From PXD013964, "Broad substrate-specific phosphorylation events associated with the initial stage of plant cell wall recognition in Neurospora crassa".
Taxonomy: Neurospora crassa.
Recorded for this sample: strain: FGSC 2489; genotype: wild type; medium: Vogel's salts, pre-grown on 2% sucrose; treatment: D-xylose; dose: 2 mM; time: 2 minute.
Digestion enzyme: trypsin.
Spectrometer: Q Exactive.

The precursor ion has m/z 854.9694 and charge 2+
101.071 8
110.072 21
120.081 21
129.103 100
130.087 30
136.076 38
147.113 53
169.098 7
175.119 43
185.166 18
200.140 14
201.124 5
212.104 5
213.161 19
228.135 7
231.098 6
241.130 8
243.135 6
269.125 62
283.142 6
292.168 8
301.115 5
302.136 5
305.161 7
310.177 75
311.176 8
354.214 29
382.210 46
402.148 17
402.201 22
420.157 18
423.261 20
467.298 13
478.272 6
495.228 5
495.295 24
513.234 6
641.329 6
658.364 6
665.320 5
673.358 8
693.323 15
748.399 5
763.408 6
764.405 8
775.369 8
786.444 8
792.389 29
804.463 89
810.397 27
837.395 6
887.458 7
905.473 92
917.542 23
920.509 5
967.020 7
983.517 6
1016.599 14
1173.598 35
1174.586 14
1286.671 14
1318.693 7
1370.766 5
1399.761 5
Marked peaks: 147.113 y1+ +K; 310.177 y2+ +Y; 423.261 y3+ +I; 804.463 y7+; 917.542 y8+ +I; 402.201 b4+; 693.323 b6+ +QY; 792.389 b7+ +V; 905.473 b8+ +I; 1173.598 b11+ +PGN; 1286.671 b12+ +I; 1399.761 b13+ +I; 129.103 y1-H2O+; 130.087 y1-NH3+; 292.168 y2-H2O+; 513.234 b5-NH3+; 775.369 b7-NH3+; 887.458 b8-H2O+; 185.166 internal VI-CO; 200.140 internal NI-CO; 213.161 internal VI; 228.135 internal NI; 269.125 internal PGN; 301.115 internal GDQ; 382.210 internal IPGN; 495.295 internal PGNII; 101.071 Imm-Q; 136.076 Imm-Y
Putative peptide: KTGDQYVIPGNIIYK (near certain)
Mods: none
Chemical formula: C79H125N19O23
Precursor error: +2.7 ppm
Backbone bonds with an ion: 8 of 14
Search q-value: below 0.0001
Species: Neurospora crassa
Observed mass: 1707.924 Da
Stretches of unproven order: K1-D4, Q5-Y6, P9-N11